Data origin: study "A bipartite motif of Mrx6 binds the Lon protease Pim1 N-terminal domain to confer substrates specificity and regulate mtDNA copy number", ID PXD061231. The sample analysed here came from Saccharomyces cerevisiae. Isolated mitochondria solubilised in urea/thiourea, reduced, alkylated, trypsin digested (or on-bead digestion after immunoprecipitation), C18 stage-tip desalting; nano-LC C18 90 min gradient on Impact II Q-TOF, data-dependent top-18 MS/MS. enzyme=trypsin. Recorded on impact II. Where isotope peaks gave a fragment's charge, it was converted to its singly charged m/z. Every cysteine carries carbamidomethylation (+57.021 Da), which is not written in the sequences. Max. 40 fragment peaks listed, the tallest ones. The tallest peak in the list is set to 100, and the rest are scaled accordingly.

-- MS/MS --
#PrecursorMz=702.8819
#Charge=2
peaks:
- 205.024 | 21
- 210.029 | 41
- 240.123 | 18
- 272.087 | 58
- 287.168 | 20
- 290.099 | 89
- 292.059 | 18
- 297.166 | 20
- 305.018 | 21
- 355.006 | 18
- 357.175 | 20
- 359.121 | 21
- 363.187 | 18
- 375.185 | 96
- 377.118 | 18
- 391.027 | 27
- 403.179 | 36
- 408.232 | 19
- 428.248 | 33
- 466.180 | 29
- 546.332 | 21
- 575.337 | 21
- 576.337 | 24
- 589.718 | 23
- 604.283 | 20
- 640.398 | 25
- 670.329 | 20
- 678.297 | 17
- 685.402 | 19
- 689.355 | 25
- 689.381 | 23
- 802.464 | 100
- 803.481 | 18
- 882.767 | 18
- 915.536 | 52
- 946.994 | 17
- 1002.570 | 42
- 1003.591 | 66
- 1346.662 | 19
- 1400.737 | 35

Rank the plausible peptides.
SSDISIINLVESK
Match confidence: near certain, 99%
Lower-ranked matches: nothing close

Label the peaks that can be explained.
m/z 272.087: b3-H2O
m/z 290.099: b3
m/z 363.187: y3
m/z 375.185: a4
m/z 403.179: b4
m/z 428.248: int. SIIN
m/z 575.337: y5
m/z 689.381: y6
m/z 802.464: y7
m/z 915.536: y8
m/z 1002.570: y9

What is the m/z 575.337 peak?
The ion at m/z 575.337 is y5, corresponding to the last 5 residues (LVESK), charge 1+.

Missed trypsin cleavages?
Missed cleavages: none.

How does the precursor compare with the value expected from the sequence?
The calculated m/z equals 702.8827; accordingly, the error equals -1.1 ppm.